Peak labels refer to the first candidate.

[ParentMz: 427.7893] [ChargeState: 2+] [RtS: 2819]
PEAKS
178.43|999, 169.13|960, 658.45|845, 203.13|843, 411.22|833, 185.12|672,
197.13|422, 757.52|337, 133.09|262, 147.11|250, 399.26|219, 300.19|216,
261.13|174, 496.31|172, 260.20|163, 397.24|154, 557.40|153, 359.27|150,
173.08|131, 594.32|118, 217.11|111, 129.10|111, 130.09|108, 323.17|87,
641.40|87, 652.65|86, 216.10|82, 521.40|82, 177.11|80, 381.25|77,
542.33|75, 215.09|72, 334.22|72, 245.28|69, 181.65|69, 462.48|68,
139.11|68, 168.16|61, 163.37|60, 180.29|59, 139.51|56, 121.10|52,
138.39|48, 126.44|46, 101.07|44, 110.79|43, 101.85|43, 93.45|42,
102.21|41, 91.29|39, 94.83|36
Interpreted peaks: 147.11 is y1 | 260.20 is y2 | 359.27 is y3 | 557.40 is y5 | 658.45 is y6 | 757.52 is y7 | 197.13 is b2 | 397.24 is b4 | 496.31 is b5 | 129.10 is y1-H2O | 130.09 is y1-NH3 | 169.13 is a2 | 300.19 is int. VTV | 399.26 is int. VTVV
Best candidate: PVTVVVLK (prob. 0.99)
Monoisotopic mass: 853.5637 Da
Bonds covered: 7 of 7
From protein: Myeloid cell nuclear differentiation antigen (MNDA, P41218)
Precursor neutral mass: 853.564 Da

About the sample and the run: Sampled organism(s): Homo sapiens. Immunoprecipitated proteins in 2 M urea, reduced with DTT, alkylated with iodoacetamide, digested with LysC then trypsin, C18 desalted. Label-free nanoLC 80 min gradient on Orbitrap Fusion Lumos. Recorded for this sample: material: synovial fluid, immunoprecipitated; clinical group: rheumatoid arthritis. Protein cleavage by trypsin. Fragment spectra were generated by HCD and measured on Orbitrap Fusion Lumos.